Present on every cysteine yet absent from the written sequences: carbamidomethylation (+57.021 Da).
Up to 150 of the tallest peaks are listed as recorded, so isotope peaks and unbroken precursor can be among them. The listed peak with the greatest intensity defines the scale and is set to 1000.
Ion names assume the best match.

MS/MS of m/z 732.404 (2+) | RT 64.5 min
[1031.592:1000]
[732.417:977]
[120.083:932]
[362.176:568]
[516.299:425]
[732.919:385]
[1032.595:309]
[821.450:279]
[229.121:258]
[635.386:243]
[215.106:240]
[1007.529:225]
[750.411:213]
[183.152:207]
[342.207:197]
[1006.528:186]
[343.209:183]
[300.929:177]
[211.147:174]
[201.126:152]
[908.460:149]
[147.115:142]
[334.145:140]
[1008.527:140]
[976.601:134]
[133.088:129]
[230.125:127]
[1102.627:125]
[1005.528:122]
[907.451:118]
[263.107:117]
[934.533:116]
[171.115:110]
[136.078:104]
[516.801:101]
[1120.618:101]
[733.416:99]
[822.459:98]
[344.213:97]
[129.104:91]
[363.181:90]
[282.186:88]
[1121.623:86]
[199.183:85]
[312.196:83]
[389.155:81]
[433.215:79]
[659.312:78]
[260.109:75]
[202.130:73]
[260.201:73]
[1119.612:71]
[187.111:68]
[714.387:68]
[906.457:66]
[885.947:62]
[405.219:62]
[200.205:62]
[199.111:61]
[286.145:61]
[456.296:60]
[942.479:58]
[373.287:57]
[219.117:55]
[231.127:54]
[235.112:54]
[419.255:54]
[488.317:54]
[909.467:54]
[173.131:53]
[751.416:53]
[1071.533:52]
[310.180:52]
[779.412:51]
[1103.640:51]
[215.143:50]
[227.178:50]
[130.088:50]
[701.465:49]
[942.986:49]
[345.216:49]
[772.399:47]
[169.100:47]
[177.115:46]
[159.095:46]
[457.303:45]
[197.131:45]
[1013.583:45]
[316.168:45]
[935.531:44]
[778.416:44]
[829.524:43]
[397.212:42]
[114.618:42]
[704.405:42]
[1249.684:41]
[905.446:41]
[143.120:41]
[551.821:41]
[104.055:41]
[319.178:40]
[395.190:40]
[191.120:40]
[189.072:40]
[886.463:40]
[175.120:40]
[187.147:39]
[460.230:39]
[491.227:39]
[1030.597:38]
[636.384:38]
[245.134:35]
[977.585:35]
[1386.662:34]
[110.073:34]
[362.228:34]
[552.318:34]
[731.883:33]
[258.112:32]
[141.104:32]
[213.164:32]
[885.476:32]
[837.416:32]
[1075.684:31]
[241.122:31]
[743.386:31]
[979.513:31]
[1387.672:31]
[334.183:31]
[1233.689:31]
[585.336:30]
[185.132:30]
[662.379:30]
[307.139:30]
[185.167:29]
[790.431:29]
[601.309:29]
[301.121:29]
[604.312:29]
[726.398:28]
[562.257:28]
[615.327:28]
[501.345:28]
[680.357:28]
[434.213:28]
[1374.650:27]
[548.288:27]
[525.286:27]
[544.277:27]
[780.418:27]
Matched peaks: y1 +K (147.115) | y2 +L (260.201) | y3 +L (373.287) | y4 +D (488.317) | y5 +F (635.386) | y6 +N(+0.98) (750.411) | y7 +A (821.450) | y8 +L (934.533) | y9 +P (1031.592) | y9²⁺ (516.299) | y10 +A (1102.627) | y10²⁺ (551.821) | y11 +F (1249.684) | b2 +VD (215.106) | b3 +F (362.176) | b4 +A (433.215) | b7 +PLA (714.387) | y1-H2O (129.104) | y1-NH3 (130.088) | y9-H2O (1013.583) | a2 (187.111) | a3 (334.183) | a4 (405.219) | internal AP-CO (141.104) | internal AP (169.100) | internal PL-CO (183.152) | internal LA (185.132) | internal FA-CO (191.120) | internal LL-CO (199.183) | internal DL-CO (201.126) | internal PL (211.147) | internal FA (219.117) | internal LL (227.178) | internal DL (229.121) | internal DF-CO (235.112) | internal DF (263.107) | internal APL (282.186) | internal FAP (316.168) | internal DFA (334.145) | internal DLL (342.207) | internal PLAN(+0.98) (397.212) | internal PLAN(+0.98)FD (659.312) | imm F (120.083) | b3 iso1 (363.181) | y9²⁺ iso1 (516.801) | y5 iso1 (636.384) | y6 iso1 (751.416) | y7 iso1 (822.459) | y8 iso1 (935.531) | y9 iso1 (1032.595) | y10 iso1 (1103.640)
Putative peptide: VDFAPLAN(+0.98)FDLLK (99%)
Mods: deamidation on N8 | Molecular formula: C70H106N14O20 | Monoisotopic mass: 1462.7708 Da | Bonds covered: 11 of 12 | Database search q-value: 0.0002 | Protein: Purine nucleoside phosphorylase DeoD-type (deoD, A0AAW8RFZ7) | Position in protein: 124-136 | Protein's organism: Carnobacterium divergens | Observed mass: 1462.793 Da | Order not shown by the fragments: V1-D2

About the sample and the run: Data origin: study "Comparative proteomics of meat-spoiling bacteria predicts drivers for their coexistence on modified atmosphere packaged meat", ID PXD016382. Conditions of this sample: material: bacterial cells; medium: meat simulation medium; time: exponential growth phase. The enzyme used for digestion was trypsin. The measurements used Q Exactive HF-X as the mass spectrometer and HCD for fragmentation.